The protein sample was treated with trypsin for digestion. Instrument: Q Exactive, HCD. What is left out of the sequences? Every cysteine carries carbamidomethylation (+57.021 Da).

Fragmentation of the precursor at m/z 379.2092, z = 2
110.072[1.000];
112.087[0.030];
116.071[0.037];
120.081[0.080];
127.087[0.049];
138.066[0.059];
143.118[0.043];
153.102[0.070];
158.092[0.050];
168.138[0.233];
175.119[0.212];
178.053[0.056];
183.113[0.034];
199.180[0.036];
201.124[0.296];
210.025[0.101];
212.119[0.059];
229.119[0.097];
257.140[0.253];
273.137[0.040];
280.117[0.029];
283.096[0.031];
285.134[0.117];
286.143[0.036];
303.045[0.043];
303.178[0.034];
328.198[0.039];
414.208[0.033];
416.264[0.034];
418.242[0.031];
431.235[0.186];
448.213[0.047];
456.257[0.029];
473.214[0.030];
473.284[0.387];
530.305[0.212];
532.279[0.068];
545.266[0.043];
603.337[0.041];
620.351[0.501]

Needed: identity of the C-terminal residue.
R, arginine.

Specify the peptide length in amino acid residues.
Residue count: 7.

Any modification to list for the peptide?
No, none.

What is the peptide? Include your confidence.
#1 HFGAGLR	firm

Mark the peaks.
110.07 -> imm(H) | 112.09 -> imm(R-NH3) | 120.08 -> imm(F) | 158.09 -> y1-NH3 | 175.12 -> y1 | 257.14 -> a2 | 285.13 -> b2 | 328.20 -> y3-NH3 | 416.26 -> y4 | 456.26 -> y5-NH3 | 473.28 -> y5 | 620.35 -> y6

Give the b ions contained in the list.
b2.

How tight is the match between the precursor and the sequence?
Using the theoretical m/z of 379.2088, one obtains an error of +1.0 ppm.